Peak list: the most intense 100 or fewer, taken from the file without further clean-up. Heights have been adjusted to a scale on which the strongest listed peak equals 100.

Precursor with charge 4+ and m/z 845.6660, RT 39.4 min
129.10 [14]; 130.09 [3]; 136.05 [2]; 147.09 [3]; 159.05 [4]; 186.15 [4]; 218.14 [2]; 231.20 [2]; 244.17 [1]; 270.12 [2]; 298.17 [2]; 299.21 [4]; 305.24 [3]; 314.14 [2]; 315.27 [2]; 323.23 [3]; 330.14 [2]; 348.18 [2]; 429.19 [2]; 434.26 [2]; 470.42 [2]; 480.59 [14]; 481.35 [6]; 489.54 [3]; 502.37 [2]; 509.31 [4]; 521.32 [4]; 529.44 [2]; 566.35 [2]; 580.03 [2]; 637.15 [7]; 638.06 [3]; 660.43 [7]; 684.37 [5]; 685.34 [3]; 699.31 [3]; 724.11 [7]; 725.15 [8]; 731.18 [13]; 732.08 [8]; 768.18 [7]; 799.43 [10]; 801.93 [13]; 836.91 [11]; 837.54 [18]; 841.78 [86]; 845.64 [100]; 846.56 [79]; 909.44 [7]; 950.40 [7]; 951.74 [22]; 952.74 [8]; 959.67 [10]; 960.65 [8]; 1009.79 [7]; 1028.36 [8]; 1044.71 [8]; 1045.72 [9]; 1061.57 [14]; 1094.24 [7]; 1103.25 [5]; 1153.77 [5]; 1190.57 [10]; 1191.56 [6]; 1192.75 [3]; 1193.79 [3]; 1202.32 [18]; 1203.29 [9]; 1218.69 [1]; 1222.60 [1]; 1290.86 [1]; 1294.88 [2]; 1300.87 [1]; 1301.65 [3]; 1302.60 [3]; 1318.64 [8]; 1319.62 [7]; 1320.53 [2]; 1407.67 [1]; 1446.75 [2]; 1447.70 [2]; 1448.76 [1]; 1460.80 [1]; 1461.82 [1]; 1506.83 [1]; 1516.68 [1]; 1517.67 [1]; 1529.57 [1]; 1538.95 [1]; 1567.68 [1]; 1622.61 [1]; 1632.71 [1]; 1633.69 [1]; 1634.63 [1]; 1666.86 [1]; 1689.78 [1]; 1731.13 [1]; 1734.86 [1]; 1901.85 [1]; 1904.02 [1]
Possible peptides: {"QGLLDKHGKPTDSTPATWKQEYVDYSESAK": "99%"}
Modifications: none
Molecular formula: C149H227N39O51
Calculated monoisotopic mass: 3378.6368 Da
Precursor error: -0.6 ppm
Explained intensity: 33%
Protein match: H/ACA ribonucleoprotein complex subunit DKC1 (DKC1, O60832)
Position in protein: 395-424
Organism: Homo sapiens
Residues whose order the peaks leave open: Q1-G2, L4-K6, G8-K9, S13-T14, P15-W18, Y22-V23
Peaks accounted for: 129.10 (y1-H2O); 136.05 (imm Y); 147.09 (y1); 159.05 (imm W); 186.15 (b2); 218.14 (y2); 299.21 (b3); 305.24 (y3); 434.26 (y4); 489.54 (b9^2); 509.31 (b5-H2O); 521.32 (y5); 684.37 (y6); 724.11 (y12^2); 731.18 (b20^3 or b14-H2O^2); 799.43 (y7); 801.93 (y21^3); 909.44 (y24^3); 951.74 (y16^2); 959.67 (b9-H2O); 1045.72 (y18^2); 1061.57 (y9); 1094.24 (y19-H2O^2); 1103.25 (y19^2); 1153.77 (y20^2); 1190.57 (y10); 1191.56 (y10 13C); 1202.32 (y21^2); 1294.88 (y23^2); 1301.65 (y11-NH3); 1302.60 (y11-NH3 13C); 1318.64 (y11); 1319.62 (y11 13C); 1901.85 (y16)

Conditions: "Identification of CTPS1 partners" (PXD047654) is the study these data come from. The sample comes from Homo sapiens. The sample: strain: HEK293T; material: cells; extract: GFP-Trap immunoprecipitate, on-bead tryptic digest. Proteins were digested with trypsin. Fragment spectra were generated by HCD and measured on Orbitrap Fusion. Expect fragment mass errors of up to 0.5 m/z.